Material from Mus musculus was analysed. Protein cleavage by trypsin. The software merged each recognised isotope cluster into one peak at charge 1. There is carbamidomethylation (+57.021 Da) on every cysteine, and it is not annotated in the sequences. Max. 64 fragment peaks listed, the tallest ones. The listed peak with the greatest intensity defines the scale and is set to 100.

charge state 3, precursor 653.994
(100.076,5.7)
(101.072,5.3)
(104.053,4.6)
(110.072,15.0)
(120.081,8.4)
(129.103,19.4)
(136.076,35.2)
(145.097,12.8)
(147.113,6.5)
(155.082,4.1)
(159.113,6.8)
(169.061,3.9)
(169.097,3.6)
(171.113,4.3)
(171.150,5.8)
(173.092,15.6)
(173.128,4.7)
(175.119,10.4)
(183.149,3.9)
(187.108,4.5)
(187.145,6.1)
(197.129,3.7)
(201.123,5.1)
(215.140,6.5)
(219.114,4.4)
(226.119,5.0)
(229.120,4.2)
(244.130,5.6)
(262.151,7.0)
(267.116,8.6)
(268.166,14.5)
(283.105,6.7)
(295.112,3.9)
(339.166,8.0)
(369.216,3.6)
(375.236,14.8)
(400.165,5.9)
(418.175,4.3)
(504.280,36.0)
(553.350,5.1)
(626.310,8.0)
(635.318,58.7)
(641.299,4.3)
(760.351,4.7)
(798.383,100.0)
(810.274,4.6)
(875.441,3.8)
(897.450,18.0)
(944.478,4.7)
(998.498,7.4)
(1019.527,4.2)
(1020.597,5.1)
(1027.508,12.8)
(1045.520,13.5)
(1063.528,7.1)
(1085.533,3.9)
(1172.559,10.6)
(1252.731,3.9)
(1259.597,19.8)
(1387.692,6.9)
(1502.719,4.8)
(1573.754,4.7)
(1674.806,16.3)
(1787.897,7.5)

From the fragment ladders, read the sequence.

The precursor is at m/z 653.994, its charge is 3+, and its neutral mass is 1958.960 Da.

y series from the C-terminal end, starting value H2O + H+ (19.018):
y1 175.119: +156.101 = R
y2 262.151: +87.032 = S
y3 375.236: +113.085 = L/I
y4 504.280: +129.044 = E
y5 635.318: +131.038 = M
y6 798.383: +163.065 = Y
y7 897.450: +99.067 = V
y8 998.498: +101.048 = T
y9 1085.533: +87.035 = S
y10 1172.559: +87.026 = S
y11 1259.597: +87.038 = S
y12 1387.692: +128.095 = K
y13 1502.719: +115.027 = D
y14 1573.754: +71.035 = A
y15 1674.806: +101.052 = T
y16 1787.897: +113.091 = L/I
From the final y ion to the whole peptide (MH+): 172.07 = a gap consistent with A + T

b series, N-terminal end first, starting from the mass of a proton (1.007):
b2 173.092: +172.085 = a gap consistent with A + T
b 875.441: +702.349 = a gap of unknown composition
b 1063.528: +188.087 = a gap consistent with S + T

So far the sequence reads <gap 172.085>LTADKSSSTVYMELSR, with masses in place of the unread parts. Mass does not tell L from I, so L stands for either.

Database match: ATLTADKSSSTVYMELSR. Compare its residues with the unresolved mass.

AT accounts for the 172.085 gap (calc. 172.085).
Calculated mass 1958.962 Da; observed 1958.960 Da.

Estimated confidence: 99%
Labelled peaks: 175.119 y1, 262.151 y2, 375.236 y3, 504.280 y4, 635.318 y5, 798.383 y6, 897.450 y7, 998.498 y8, 1085.533 y9, 1172.559 y10, 1259.597 y11, 1387.692 y12, 1502.719 y13, 1573.754 y14, 1674.806 y15, 1787.897 y16, 173.092 b2, 875.441 b9, 1063.528 b11, 244.130 y4-NH3 2+, 155.082 b2-H2O, 268.166 b3-H2O, 369.216 b4-H2O, 944.478 b10-H2O, 1045.520 b11-H2O, 145.097 a2, 173.128 internal TV-CO, 187.145 internal TL-CO, 197.129 internal TL-H2O, 201.123 internal TV, 215.140 internal TL, 267.116 internal YM-CO, 295.112 internal YM, 104.053 imm(M), 136.076 imm(Y)